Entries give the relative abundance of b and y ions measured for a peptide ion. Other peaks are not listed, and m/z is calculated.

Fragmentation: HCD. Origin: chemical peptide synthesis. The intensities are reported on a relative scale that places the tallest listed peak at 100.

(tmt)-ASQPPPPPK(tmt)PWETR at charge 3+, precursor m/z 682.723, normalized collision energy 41
175.119 7 y1
276.167 14 y2
301.207 11 b1
388.239 19 b2
516.298 100 b3
571.830 3 y7++
613.351 3 b4
620.356 13 y8++
668.882 10 y9++
688.341 10 y5
717.409 4 y10++
765.935 1 y11++
936.525 1 b13++
1045.599 1 y6
1142.652 10 y7
1239.705 15 y8
1336.757 10 y9
1433.810 5 y10
1530.863 1 y11

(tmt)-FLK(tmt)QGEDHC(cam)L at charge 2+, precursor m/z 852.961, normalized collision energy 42
292.133 14 y2
377.239 31 b1
429.191 9 y3
490.323 20 b2
516.834 8 b5++
581.355 16 b6++
638.869 100 b7++
707.398 11 b8++
730.282 5 y6
787.414 10 b9++
847.581 8 b3
975.639 4 b4
1161.703 5 b6
1215.599 4 y8
1276.730 12 b7

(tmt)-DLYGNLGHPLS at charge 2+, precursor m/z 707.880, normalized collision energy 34
110.071 100 imm H
219.134 9 y2
316.187 36 y3
345.197 24 b1
453.246 4 y4
458.281 14 b2
510.267 1 y5
550.290 27 b8++
598.817 6 b9++
621.345 14 b3
655.359 6 b10++
678.366 11 b4
792.409 41 b5
905.493 22 b6
962.514 71 b7
1099.573 11 b8

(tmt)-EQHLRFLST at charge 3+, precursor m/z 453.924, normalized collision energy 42
120.066 51 y1
207.098 9 y2
312.669 31 b3++
359.213 74 b1
368.721 4 y6++
369.211 8 b4++
447.261 96 b5++
487.271 100 b2
520.796 15 b6++
577.338 4 b7++
623.351 11 y5
624.330 61 b3
736.435 28 y6
737.414 27 b4

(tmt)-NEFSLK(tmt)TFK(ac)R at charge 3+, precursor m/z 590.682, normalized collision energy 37
175.119 100 y1
344.213 29 b1
345.224 10 y2
473.256 54 b2
475.803 10 y5++
492.293 8 y3
532.345 10 y6++
575.861 27 y7++
589.353 98 b6++
593.341 23 y4
620.324 21 b3
639.877 61 b7++
649.395 56 y8++
707.356 20 b4
713.411 47 b8++
713.916 59 y9++
798.464 66 b9++
820.440 10 b5
950.598 5 y5
1063.682 3 y6
1150.715 5 y7

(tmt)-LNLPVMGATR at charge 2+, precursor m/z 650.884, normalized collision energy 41
175.119 67 y1
276.167 8 y2
343.254 56 b1
347.204 4 y3
404.225 12 y4
457.297 100 b2
535.266 11 y5
570.381 92 b3
634.334 6 y6
667.434 11 b4
731.387 73 y7
766.502 45 b5
844.471 18 y8
954.564 11 b7
958.514 39 y9
1025.602 4 b8

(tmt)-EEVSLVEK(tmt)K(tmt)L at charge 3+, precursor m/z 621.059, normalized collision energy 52
359.213 73 b1
423.812 2 y3++
488.255 100 b2
489.360 19 y2
537.868 1 y5++
587.324 35 b3
674.356 56 b4
687.460 2 y8++
787.440 23 b5
846.618 2 y3
886.508 11 b6
975.660 1 y4
1015.551 6 b7

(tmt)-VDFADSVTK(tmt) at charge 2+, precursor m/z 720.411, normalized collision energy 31
329.239 38 b1
376.276 28 y1
444.266 84 b2
477.323 33 y2
576.392 10 y3
591.334 20 b3
662.371 19 b4
663.424 100 y4
777.398 93 b5
778.451 25 y5
849.488 19 y6
864.430 14 b6
963.498 14 b7
996.556 51 y7
1064.546 9 b8
1111.583 36 y8

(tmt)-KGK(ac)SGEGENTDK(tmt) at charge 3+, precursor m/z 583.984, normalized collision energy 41
293.200 16 b3++
365.226 7 b5++
376.276 100 y1
415.287 31 b2
491.303 62 y2
585.392 43 b3
592.350 49 y3
672.424 20 b4
706.393 48 y4
729.446 16 b5
835.436 9 y5
858.488 18 b6
892.457 19 y6
915.510 9 b7
1044.552 6 b8

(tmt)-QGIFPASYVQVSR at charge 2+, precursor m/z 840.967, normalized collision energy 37
175.119 44 y1
262.151 12 y2
358.229 68 b1
361.219 9 y3
415.250 94 b2
489.278 13 y4
503.769 1 y9++
528.334 100 b3
577.304 3 y10++
588.346 10 y5
675.403 93 b4
751.410 8 y6
772.456 6 b5
838.442 13 y7
843.493 17 b6
909.479 11 y8
930.525 35 b7
1006.532 96 y9
1093.588 24 b8
1153.600 60 y10
1192.656 15 b9
1266.684 14 y11
1320.715 7 b10
1323.706 55 y12
1419.783 2 b11

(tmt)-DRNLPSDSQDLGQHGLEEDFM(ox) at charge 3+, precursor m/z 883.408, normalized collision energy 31
166.053 50 y1
251.153 3 b2++
308.174 7 b3++
313.122 32 y2
345.197 7 b1
364.716 6 b4++
413.243 1 b5++
428.149 6 y3
456.759 3 b6++
514.272 91 b7++
557.191 3 y4
557.788 4 b8++
615.341 1 b3
621.817 12 b9++
679.331 100 b10++
686.234 3 y5
728.425 7 b4
735.873 19 b11++
764.384 22 b12++
828.413 82 b13++
896.942 24 b14++
925.453 16 b15++
981.995 9 b16++
993.398 7 y8
1027.537 10 b7
1046.516 9 b17++
1111.038 6 b18++
1168.551 22 b19++
1242.085 4 b20++
1291.562 3 y11
1357.655 3 b10